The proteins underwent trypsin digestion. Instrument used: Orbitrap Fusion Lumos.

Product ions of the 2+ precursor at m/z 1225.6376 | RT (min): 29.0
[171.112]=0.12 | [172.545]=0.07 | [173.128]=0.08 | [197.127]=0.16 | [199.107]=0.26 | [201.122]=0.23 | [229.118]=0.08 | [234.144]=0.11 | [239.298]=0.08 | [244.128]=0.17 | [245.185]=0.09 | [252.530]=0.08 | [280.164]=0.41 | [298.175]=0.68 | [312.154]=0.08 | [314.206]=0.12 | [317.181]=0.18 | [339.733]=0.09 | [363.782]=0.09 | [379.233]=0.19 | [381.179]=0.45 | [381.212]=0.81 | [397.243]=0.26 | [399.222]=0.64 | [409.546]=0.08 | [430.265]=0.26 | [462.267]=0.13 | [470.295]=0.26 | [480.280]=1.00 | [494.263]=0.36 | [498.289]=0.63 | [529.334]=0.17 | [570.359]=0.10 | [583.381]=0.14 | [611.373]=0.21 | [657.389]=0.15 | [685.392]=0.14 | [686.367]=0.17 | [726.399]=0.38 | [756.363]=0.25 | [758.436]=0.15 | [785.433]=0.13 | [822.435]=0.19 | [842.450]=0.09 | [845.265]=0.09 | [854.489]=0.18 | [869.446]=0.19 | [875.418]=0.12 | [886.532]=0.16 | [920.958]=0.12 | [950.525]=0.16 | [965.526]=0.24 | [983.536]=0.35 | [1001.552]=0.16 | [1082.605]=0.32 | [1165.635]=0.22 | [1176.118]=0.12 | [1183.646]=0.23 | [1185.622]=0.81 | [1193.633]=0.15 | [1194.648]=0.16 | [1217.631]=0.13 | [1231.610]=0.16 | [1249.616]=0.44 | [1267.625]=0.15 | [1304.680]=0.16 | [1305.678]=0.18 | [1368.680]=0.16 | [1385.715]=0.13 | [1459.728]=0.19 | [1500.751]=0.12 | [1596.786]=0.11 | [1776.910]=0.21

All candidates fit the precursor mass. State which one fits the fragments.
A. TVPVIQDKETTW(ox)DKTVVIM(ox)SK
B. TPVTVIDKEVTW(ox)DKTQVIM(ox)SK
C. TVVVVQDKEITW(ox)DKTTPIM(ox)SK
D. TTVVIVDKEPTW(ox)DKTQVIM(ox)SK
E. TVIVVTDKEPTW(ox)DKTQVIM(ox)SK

B, that is, TPVTVIDKEVTW(ox)DKTQVIM(ox)SK. Per candidate, the matched b and y ions number 6 for A, 20 for B, 4 for C, 11 for D and 13 for E.

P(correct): 90%
Ions assigned:
a2: 171.112
int VT-CO: 173.128
int PV: 197.127
b2: 199.107
int VT: 201.122
int ID: 229.118
y2: 234.144
int DK: 244.128
b3-H2O: 280.164
b3: 298.175
int TVI: 314.206
y3-CH4SO: 317.181
y3: 381.179
b4-H2O: 381.212
int PVTV: 397.243
b4: 399.222
y4-CH4SO: 430.265
a5: 470.295
b5-H2O: 480.280
y4: 494.263
b5: 498.289
y5-CH4SO: 529.334
a6: 583.381
b6: 611.373
y6-CH4SO: 657.389
b7: 726.399
y7-CH4SO: 758.436
y7: 822.435
b8: 854.489
y8-CH4SO: 886.532
b16-NH3^2+: 920.958
y8: 950.525
b9-H2O: 965.526
b9: 983.536
y9-CH4SO: 1001.552
b10: 1082.605
b11-H2O: 1165.635
b11: 1183.646
precursor-CH4SO^2+: 1193.633
y10-H2O: 1249.616
y10: 1267.625
y11-CH4SO: 1304.680
y11-CH4SO M+1: 1305.678
y11: 1368.680
b12: 1385.715
b13: 1500.751
y13: 1596.786